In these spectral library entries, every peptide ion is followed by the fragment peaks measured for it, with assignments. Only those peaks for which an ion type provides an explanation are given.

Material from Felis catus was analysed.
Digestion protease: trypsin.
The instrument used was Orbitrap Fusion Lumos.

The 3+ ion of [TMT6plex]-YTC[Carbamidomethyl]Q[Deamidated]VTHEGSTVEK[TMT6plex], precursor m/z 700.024
110.07/88 (immonium H)
211.12/17 (int(TH-CO))
230.17/51 (tag ion)
239.11/18 (int(TH))
267.11/22 (int(HE))
368.16/15 (int(THE))
376.28/44 (y1)
494.28/21 (b2)
505.32/43 (y2)
551.76/16 (b7-H2O 2+)
604.39/31 (y3)
625.29/21 (b8 2+)
653.80/18 (b9 2+)
694.02/13 (p-H2O 3+)
705.43/28 (y4)
783.36/71 (b4)
792.46/23 (y5)
849.49/100 (y6)
882.42/56 (b5)
960.51/20 (y7-H2O)
965.46/39 (b6-H2O)
978.53/73 (y7)
983.47/51 (b6)
1115.59/25 (y8)
Probability: 0.99

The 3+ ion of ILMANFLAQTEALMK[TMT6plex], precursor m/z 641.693
101.07/4 (immonium Q)
102.05/5 (immonium E)
104.05/5 (immonium M)
120.08/13 (immonium F)
186.09/5 (int(AN))
199.18/24 (a2)
200.10/4 (int(AQ))
203.10/4 (int(TE-CO))
227.18/22 (b2)
230.17/20 (tag ion)
231.10/7 (int(TE))
317.13/6 (int(MAN))
333.16/6 (int(ANF))
375.20/6 (int(NFL))
376.28/68 (y1)
446.24/5 (int(ANFL))
507.32/100 (y2)
543.30/9 (b5)
620.40/38 (y3)
673.34/6 (b6-NH3)
690.37/10 (b6)
691.44/43 (y4)
803.45/4 (b7)
820.48/12 (y5)
921.53/12 (y6)
Probability: 0.99

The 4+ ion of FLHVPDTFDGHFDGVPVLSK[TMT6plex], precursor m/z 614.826
110.07/40 (immonium H)
120.08/8 (immonium F)
169.13/16 (int(VP-CO))
197.13/8 (int(VP))
209.14/11 (int(HV-CO))
230.17/11 (tag ion)
237.13/15 (int(HV))
350.22/3 (int(LHV))
376.28/28 (y1)
380.21/6 (b3-H2O)
386.76/3 (y5 2+)
398.22/66 (b3)
463.31/100 (y2)
469.29/10 (a4)
497.29/29 (b4)
558.38/7 (y3-H2O)
576.39/71 (y3)
633.80/6 (b11 2+)
675.46/11 (y4)
764.85/5 (b13 2+)
772.51/3 (y5)
793.36/26 (b14 2+)
842.89/21 (b15 2+)
Probability: 0.99

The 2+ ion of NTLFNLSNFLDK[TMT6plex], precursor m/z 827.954
120.08/27 (immonium F)
188.10/16 (a2)
198.09/22 (b2-H2O)
200.14/10 (int(NL-CO))
216.10/34 (b2)
228.13/9 (int(NL))
230.17/67 (tag ion)
262.12/7 (int(FN))
301.19/8 (a3)
311.17/22 (b3-H2O)
329.18/23 (b3)
375.20/11 (int(LFN))
376.28/100 (y1)
491.30/32 (y2)
604.39/29 (y3)
751.46/21 (y4)
847.49/6 (y5-H2O)
865.49/13 (y5)
952.53/42 (y6)
1065.62/13 (y7)
1179.66/9 (y8)
1326.72/7 (y9)
Probability: 0.99

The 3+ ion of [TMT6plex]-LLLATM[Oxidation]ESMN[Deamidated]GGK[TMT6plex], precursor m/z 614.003
104.05/12 (immonium M)
230.17/62 (tag ion)
259.07/10 (int(M[Oxidation]E-H2O))
277.09/16 (int(M[Oxidation]E))
343.25/21 (b1)
376.28/43 (y1)
433.30/27 (y2)
456.34/30 (b2)
490.32/42 (y3)
569.42/52 (b3)
587.33/9 (y4-H2O)
605.35/100 (y4)
640.46/52 (b4)
723.50/39 (b5-H2O)
736.38/28 (y5)
741.51/54 (b5)
823.42/13 (y6)
888.54/11 (b6)
Probability: 0.99

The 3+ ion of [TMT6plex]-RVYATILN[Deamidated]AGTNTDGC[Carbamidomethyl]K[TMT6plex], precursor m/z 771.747
230.17/44 (tag ion)
376.28/42 (y1)
410.75/13 (b5 2+)
467.29/35 (b6 2+)
523.83/23 (b7 2+)
581.35/100 (b8 2+)
593.33/46 (y3)
645.37/19 (b10 2+)
708.35/40 (y4)
809.40/22 (y5)
820.49/15 (b5)
905.58/30 (a6)
933.57/19 (b6)
1046.65/18 (b7)
1152.55/29 (y9)
1161.68/26 (b8)
1267.59/16 (y10)
Probability: 0.99